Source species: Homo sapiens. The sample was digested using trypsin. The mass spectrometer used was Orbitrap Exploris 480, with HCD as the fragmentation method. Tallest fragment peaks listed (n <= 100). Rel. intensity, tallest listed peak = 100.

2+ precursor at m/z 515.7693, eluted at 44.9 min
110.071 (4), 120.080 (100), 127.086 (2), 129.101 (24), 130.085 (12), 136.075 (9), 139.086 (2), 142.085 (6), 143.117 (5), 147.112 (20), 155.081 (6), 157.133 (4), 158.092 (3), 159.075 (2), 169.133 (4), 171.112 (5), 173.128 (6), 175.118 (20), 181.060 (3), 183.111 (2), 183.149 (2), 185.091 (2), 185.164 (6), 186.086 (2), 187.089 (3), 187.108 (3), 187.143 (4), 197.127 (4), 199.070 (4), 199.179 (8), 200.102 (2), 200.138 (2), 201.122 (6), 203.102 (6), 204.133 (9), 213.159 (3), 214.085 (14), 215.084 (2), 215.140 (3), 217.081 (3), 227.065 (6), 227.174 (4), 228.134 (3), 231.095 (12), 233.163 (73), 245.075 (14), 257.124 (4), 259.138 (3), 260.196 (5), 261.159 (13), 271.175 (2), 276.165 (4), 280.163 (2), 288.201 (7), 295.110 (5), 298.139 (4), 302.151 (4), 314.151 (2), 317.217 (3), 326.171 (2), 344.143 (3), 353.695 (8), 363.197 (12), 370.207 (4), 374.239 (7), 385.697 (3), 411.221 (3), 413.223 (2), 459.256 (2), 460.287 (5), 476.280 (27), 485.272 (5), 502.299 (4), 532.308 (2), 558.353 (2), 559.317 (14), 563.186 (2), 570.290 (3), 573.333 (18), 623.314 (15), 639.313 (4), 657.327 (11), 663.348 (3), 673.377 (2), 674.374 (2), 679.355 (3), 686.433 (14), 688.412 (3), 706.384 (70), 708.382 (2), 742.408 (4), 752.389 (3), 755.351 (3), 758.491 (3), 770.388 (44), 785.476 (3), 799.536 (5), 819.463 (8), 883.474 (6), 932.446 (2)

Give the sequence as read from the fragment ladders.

The neutral mass is 1029.524 Da for the 2+ precursor at m/z 515.7693.

y series read C-terminus first; origin at water plus a proton (19.018):
y1 175.118: +156.100 = R
y2 276.165: +101.047 = T
y3 363.197: +87.032 = S
y4 476.280: +113.083 = L/I
y5 623.314: +147.034 = M(+15.99)
y6 770.388: +147.074 = F
y7 883.474: +113.086 = L/I
From the last y ion to the intact peptide (MH+): 147.06 = F

Matched peptide: FIFM[Oxidation]LSTR. Calculated mass: 1029.532 Da. The ladders do not distinguish L from I.

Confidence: 0.99
Ions assigned: [(120.080, "imm(F)"), (158.092, "y1-NH3"), (175.118, "y1"), (233.163, "a2"), (259.138, "y2-NH3"), (261.159, "b2"), (276.165, "y2"), (353.695, "y6-CH4SO²⁺"), (363.197, "y3"), (385.697, "y6²⁺"), (459.256, "y4-NH3"), (476.280, "y4"), (559.317, "y5-CH4SO"), (623.314, "y5"), (706.384, "y6-CH4SO"), (770.388, "y6"), (819.463, "y7-CH4SO"), (883.474, "y7")]